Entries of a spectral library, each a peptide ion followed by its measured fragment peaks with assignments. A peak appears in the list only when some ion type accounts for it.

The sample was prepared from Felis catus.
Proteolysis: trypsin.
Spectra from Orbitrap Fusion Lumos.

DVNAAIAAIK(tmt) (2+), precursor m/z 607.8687
186.087 <13> [int(NA)]
187.107 <18> [a2]
215.102 <10> [b2]
230.169 <64> [whole tag]
257.124 <15> [int(NAA)]
329.145 <35> [b3]
376.275 <100> [y1]
400.181 <36> [b4]
454.191 <11> [b5-NH3]
471.219 <20> [b5]
489.359 <45> [y2]
560.396 <59> [y3]
631.432 <96> [y4]
744.516 <53> [y5]
815.552 <17> [y6]
Probability correct: 99%